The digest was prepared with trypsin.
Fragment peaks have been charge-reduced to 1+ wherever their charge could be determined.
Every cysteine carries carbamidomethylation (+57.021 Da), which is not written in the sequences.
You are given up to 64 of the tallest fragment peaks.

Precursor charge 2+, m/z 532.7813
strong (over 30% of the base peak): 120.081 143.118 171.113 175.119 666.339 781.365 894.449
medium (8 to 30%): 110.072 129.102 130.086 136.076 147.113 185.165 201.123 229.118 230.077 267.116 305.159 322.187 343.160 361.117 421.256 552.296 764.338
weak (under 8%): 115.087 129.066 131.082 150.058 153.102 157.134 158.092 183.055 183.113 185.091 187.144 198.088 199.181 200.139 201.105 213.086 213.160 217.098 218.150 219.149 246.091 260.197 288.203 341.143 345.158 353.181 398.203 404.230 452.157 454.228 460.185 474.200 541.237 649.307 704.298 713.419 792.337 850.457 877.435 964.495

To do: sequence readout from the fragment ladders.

Taking the precursor at m/z 532.7813 with its charge of 2+, we get a neutral mass of 1063.548 Da.

y ladder (C-terminus first), start = water + proton (19.018):
y1 175.119: +156.101 = R
y2 322.187: +147.068 = F
y3 421.256: +99.069 = V
y4 552.296: +131.040 = M
y5 666.339: +114.043 = N
y6 781.365: +115.026 = D
y7 894.449: +113.084 = L/I
Step from the last y ion to MH+: 170.11 = possibly A + V, or G + L/I (order not shown)

These steps get as far as [gap 170.11]LDNMVFR, leaving the gaps open. L = Leu or Ile.

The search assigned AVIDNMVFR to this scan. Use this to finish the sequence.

AV weighs 170.106, for the gap of 170.11.
Calculated mass 1063.548 Da; observed 1063.548 Da.

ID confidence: very strong
Fragment matches:
120.08,imm(F)
143.12,a2
153.10,b2-H2O
158.09,y1-NH3
171.11,b2
175.12,y1
185.17,VI-CO internal
201.12,ID-CO internal
213.16,VI internal
229.12,ID internal
230.08,DN internal
246.09,NM internal
305.16,y2-NH3
322.19,y2
343.16,IDN internal
345.16,NMV internal
361.12,DNM internal
404.23,y3-NH3
421.26,y3
460.19,DNMV internal
474.20,IDNM internal
552.30,y4
649.31,y5-NH3
666.34,y5
764.34,y6-NH3
781.37,y6
894.45,y7